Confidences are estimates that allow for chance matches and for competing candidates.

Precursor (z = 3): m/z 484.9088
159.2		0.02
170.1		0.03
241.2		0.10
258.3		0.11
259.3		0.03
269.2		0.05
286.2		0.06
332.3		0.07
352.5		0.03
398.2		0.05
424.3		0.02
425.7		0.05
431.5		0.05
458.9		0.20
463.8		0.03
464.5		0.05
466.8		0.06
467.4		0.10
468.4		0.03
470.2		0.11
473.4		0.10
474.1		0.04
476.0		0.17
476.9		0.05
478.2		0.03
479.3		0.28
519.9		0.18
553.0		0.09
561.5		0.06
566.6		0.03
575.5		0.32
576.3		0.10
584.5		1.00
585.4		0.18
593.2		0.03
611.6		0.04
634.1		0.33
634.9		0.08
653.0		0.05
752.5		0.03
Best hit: WVESTFKGADQGK, 99%
Calculated monoisotopic mass: 1451.7045 Da
Error: +0.1 ppm
Bonds covered: 6 of 12
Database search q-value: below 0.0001
Explained peaks:
mz,ion
258.3,a2
286.2,b2
332.3,y3
352.5,y7^2
467.4,y9-H2O^2
479.3,precursor-H2O^3
519.9,y10^2
561.5,b10^2
575.5,y6
576.3,y6+i
584.5,y11^2
634.1,y12^2

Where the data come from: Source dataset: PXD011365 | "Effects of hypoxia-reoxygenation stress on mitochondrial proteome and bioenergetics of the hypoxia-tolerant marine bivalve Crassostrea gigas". The sample comes from Magallana gigas. Protein cleavage by trypsin. Fragments were measured at unit resolution, so match them within 0.5 m/z.